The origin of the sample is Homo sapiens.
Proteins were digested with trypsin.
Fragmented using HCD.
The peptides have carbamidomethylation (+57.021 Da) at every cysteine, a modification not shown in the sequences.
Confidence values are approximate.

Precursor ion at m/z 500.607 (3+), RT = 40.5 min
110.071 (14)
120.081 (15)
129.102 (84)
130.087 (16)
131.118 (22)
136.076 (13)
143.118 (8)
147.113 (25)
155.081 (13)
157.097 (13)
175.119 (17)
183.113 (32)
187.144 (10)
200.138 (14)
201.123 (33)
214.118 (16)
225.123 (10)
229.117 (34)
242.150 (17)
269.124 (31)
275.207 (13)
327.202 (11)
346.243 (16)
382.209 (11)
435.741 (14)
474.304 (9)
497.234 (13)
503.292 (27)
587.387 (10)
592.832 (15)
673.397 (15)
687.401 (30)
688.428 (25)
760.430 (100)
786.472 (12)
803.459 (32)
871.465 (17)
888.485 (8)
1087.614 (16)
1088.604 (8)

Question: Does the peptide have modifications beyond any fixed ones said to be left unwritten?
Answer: No, there is none to report.

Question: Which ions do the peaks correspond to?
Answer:
129.102	y1-H2O
130.087	y1-NH3
147.113	y1
201.123	a2
229.117	b2
269.124	int PGN
275.207	y2
346.243	y3
382.209	int PGNL
474.304	y4
497.234	int PGNLD
587.387	y5
592.832	y11++
688.428	y6
803.459	y7
1087.614	y10

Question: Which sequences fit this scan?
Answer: LDSPGNLDTLQAKK
Confidence: 99%

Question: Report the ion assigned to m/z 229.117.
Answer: At m/z 229.117 the ion is b2, which denotes the first 2 residues (LD), charge 1+.

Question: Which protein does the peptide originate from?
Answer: Paired mesoderm homeobox protein 1 (PRRX1, P54821), residues 19 to 32.

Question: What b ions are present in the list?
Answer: b2.

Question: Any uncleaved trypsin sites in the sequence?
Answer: 1 left uncut: after K13.